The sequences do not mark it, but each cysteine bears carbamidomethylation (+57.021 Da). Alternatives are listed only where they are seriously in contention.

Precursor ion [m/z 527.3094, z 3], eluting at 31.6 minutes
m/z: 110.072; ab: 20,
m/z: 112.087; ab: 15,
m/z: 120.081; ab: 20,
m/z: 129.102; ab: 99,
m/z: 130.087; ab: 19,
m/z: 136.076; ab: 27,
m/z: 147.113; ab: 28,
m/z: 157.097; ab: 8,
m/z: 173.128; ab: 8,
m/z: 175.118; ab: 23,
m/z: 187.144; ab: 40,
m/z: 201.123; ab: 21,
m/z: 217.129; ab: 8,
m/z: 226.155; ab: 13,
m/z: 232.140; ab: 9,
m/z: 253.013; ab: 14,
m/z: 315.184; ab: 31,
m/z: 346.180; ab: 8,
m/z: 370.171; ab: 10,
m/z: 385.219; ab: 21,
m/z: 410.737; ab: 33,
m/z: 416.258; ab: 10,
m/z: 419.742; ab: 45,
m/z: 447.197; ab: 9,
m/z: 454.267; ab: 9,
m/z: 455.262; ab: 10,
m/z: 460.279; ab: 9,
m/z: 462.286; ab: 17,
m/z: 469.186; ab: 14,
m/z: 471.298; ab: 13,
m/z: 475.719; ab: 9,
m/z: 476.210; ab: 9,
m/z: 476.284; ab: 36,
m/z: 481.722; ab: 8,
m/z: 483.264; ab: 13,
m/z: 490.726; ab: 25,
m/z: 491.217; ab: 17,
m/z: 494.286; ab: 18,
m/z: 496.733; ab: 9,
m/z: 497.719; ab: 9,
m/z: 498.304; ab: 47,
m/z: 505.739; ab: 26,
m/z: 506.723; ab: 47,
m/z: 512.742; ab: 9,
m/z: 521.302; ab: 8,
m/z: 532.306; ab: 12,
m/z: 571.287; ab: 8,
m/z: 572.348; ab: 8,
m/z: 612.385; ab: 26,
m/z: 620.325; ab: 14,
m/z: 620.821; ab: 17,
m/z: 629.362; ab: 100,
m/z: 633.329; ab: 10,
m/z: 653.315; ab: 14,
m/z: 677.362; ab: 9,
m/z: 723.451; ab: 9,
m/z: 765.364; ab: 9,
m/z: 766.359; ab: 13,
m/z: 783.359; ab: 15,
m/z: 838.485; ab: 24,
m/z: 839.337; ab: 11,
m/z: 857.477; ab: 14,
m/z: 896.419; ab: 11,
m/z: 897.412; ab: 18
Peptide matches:
#1 IRDLPKDLPGTNIK	very high
Elemental formula: C70H122N20O21
Calculated monoisotopic mass: 1578.9093 Da
Mass error: -1.9 ppm
Matched intensity: 45%
Order taken from the database: I1-D3, P5-K6, G10-I13
Peak labels: immonium R-NH3 = 112.087, y1-H2O = 129.102, y1-NH3 = 130.087, y1 = 147.113, y6 2+ = 315.184, internal-PGTN = 370.171, b3 = 385.219, b7-H2O 2+ = 410.737, b7 2+ = 419.742, internal-DLPK = 454.267, b8 2+ = 476.284, b4 = 498.304, parent-H2O 3+ = 521.302, y5 = 532.306, y6 = 629.362, b6 = 723.451, b7 = 838.485, y8 = 857.477

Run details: Proteins were subjected to digestion with trypsin. MS instrument: Q Exactive HF.